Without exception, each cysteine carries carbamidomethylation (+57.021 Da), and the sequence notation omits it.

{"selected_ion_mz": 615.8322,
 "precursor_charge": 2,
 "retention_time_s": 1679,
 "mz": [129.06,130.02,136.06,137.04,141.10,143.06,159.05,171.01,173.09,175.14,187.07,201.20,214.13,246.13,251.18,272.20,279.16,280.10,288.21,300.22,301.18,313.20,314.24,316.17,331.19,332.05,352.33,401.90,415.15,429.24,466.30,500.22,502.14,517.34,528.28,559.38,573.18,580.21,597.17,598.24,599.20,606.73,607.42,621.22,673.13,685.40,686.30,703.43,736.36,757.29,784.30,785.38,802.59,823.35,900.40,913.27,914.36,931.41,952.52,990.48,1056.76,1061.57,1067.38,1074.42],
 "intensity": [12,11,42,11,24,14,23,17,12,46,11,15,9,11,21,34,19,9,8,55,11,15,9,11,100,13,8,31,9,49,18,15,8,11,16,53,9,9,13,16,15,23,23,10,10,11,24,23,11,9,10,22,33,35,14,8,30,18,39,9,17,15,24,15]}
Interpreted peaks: 175.14 y1, 331.19 y2, 517.34 y4, 703.43 y6, 352.33 y6(2+), 802.59 y7, 401.90 y7(2+), 931.41 y8, 466.30 y8(2+), 559.38 y9(2+), 300.22 b2, 429.24 b3, 528.28 b4, 785.38 b7, 900.40 b8, 1056.76 b9, 313.20 y2-18, 685.40 y6-18, 272.20 a2, 500.22 a4 or y4-17, 606.73 precursor-18(2+), 159.05 imm(W)
Suggested sequence: LWEVSVADRR, probability 99%
Mods: none | Mass error: -1.5 ppm | Share of listed intensity explained: 50% | Bond coverage: 8 of 9 | Taxon: Homo sapiens | Neutral mass: 1229.650 Da | Stretches of unproven order: S5-V6

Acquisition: Species listed for the study: Homo sapiens and Human coronavirus OC43. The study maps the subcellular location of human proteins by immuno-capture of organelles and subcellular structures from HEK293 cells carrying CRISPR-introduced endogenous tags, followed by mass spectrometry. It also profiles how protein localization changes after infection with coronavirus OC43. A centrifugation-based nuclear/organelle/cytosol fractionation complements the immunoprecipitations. Sample conditions: strain: HEK293; material: cells. For digestion, trypsin was used. MS instrument: Orbitrap Fusion Lumos | fragmentation: HCD. Fragment masses are of low resolution, good to about 0.5 m/z.